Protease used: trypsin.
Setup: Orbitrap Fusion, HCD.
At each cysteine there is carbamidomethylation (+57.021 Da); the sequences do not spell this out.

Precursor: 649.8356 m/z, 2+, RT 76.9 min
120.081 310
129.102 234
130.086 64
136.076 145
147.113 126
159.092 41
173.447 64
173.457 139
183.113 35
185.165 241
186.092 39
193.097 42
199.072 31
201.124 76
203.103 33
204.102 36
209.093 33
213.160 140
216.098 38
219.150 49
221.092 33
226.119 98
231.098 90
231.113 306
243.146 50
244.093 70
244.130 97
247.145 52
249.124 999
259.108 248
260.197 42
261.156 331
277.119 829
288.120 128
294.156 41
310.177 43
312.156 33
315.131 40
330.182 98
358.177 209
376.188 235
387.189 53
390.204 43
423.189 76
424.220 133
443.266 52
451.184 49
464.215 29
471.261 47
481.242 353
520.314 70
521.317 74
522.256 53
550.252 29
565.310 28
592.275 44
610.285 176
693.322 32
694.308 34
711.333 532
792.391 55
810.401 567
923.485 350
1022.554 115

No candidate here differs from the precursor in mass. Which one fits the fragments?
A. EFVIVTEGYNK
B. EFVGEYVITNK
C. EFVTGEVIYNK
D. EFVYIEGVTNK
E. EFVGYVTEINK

Answer: A (EFVIVTEGYNK). b and y ions with a match: 11 for A, 6 for B, 7 for C, 6 for D and 6 for E.

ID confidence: confident, 99%
Identified fragments: y1 147.113 | y2 261.156 | y3 424.220 | y4 481.242 | y5 610.285 | y6 711.333 | y7 810.401 | y8 923.485 | y9 1022.554 | b2 277.119 | b3 376.188 | y1-H2O 129.102 | y1-NH3 130.086 | y2-H2O 243.146 | y2-NH3 244.130 | y4-NH3 464.215 | y5-H2O 592.275 | y6-H2O 693.322 | y6-NH3 694.308 | y7-H2O 792.391 | b2-H2O 259.108 | b3-H2O 358.177 | b4-H2O 471.261 | a2 249.124 | internal VT-H2O 183.113 | internal VI-CO 185.165 | internal GY-CO 193.097 | internal VT 201.124 | internal TE-CO 203.103 | internal VI 213.160 | internal FV-CO 219.150 | internal GY 221.092 | internal TE 231.098 | internal FV 247.145 | internal TEG 288.120 | internal VTEG 387.189 | internal TEGY 451.184 | F immonium 120.081 | Y immonium 136.076